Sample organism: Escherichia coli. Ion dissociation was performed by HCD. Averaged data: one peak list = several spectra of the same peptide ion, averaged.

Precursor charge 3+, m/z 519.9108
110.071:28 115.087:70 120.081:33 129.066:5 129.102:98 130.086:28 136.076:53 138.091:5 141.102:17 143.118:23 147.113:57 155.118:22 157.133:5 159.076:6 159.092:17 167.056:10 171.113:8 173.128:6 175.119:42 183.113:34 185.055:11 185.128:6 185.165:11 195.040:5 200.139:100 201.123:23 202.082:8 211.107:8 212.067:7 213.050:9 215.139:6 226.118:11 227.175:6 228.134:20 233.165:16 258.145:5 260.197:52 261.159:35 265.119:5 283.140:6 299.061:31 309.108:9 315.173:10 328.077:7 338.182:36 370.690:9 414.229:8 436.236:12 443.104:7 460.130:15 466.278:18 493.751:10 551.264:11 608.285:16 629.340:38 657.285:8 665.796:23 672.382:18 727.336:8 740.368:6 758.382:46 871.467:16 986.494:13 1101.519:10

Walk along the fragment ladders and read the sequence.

The precursor is at m/z 519.9108, its charge is 3+, and its neutral mass is 1556.711 Da.

y series, read from the C-terminus, beginning at water plus a proton (19.018):
y1 175.119: +156.101 = R
y2 338.182: +163.063 = Y
y3 466.278: +128.096 = K
y4 629.340: +163.062 = Y
y5 758.382: +129.042 = E
y6 871.467: +113.085 = L/I
y7 986.494: +115.027 = D
y8 1101.519: +115.025 = D
How far from the last y ion to MH+? 456.20 = residues left unassigned

That gives <456.20>DDLEYKYR; these steps do not settle the rest. L = Leu or Ile.

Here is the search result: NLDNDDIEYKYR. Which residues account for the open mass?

456.20 Da is NLDN, whose residues add up to 456.197.
The whole peptide comes to 1556.711 Da, against 1556.711 measured.

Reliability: very high, 99%
Annotation: 136.076 immonium Y | 175.119 y1 | 200.139 a2 | 211.107 b2-NH3 | 228.134 b2 | 315.173 y4 2+ | 338.182 y2 | 370.690 y5-H2O 2+ | 436.236 y6 2+ | 460.130 internal DNDD | 466.278 y3 | 493.751 y7 2+ | 551.264 y8 2+ | 608.285 y9 2+ | 629.340 y4 | 657.285 y10-NH3 2+ | 665.796 y10 2+ | 740.368 y5-H2O | 758.382 y5 | 871.467 y6 | 986.494 y7 | 1101.519 y8